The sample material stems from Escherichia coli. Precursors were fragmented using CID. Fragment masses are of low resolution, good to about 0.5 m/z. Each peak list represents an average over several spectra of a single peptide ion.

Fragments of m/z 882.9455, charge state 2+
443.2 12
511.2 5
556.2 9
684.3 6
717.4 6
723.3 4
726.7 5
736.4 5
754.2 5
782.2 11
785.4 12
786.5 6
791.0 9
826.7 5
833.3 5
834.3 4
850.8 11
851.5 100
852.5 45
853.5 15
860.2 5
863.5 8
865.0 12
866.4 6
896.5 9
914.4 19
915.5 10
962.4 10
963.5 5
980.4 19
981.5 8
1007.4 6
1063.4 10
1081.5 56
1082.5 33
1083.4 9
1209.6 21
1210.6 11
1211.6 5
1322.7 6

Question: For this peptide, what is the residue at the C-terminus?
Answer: Lysine, K.

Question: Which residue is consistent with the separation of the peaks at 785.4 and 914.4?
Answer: The difference is 129.0, which corresponds to glutamate (E), residue mass 129.0.

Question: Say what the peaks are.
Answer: 851.5 (y8), 1081.5 (y10), 852.5 (y8 iso1), 1082.5 (y10 iso1), 1209.6 (y11), 914.4 (b8), 980.4 (y9), 785.4 (b7), 443.2 (b4), 1210.6 (y11 iso1), 962.4 (y9-H2O), 1063.4 (y10-H2O), 915.5 (b8 iso1), 791.0 (y14^2+), 556.2 (b5), 896.5 (b8-H2O), 981.5 (y9 iso1), 684.3 (b6), 1322.7 (y12), 717.4 (y13-H2O^2+), 786.5 (b7 iso1), 754.2 (y7), 833.3 (y8-H2O), 963.5 (y9-H2O iso1), 736.4 (y7-H2O)

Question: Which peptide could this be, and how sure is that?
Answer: IAEELKTEPGGC[Carbamidomethyl]IGYK, probability 0.99

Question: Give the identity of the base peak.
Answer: m/z 851.5 is assigned as y8, that is, the last 8 residues (PGGCIGYK), charge 1+.

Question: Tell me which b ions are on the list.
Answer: b4, b5, b6, b7 and b8.